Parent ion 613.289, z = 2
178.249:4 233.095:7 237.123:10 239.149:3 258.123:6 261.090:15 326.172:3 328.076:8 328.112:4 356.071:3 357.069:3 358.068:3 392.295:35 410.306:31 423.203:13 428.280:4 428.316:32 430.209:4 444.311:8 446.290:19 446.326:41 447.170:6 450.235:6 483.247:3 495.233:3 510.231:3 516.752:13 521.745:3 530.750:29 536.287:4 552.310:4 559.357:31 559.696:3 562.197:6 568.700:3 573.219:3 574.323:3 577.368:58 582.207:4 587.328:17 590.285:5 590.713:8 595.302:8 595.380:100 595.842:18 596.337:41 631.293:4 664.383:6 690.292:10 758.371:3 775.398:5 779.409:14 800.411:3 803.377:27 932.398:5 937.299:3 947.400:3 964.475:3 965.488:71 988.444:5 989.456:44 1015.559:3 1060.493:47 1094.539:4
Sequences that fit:
1. MEWDKIWAF: 99%
Molecular formula: C60H80N12O14S
Intensity explained: 37%
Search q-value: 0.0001
Protein: Bifunctional glutamate/proline--tRNA ligase (EPRS1, P07814)
Ions assigned: y2 +AF at 237.123 | y3 +W at 423.203 | y4 +I at 536.287 | y5 +K at 664.383 | y6 +D at 779.409 | y7 +W at 965.488 | y7 2+ at 483.247 | y8 +E at 1094.539 | b2 +ME at 261.090 | b3 +W at 447.170 | b4 +D at 562.197 | b5 +K at 690.292 | b6 +I at 803.377 | b7 +W at 989.456 | b7 2+ at 495.233 | b8 +A at 1060.493 | b8 2+ at 530.750 | b8-H2O 2+ at 521.745 | a2 at 233.095 | internal-WDK at 430.209

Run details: This sample is of Homo sapiens origin. Sample conditions: material: CD34-enriched hematopoietic progenitor cells from mobilized blood; clinical group: benign (no hematological malignancy); extract: HLA class I peptides (W6/32 immunoaffinity); method: nano-LC-MS/MS, Orbitrap Fusion Lumos, CID, positive. Sample preparation did not include digestion with a protease. These are CID spectra.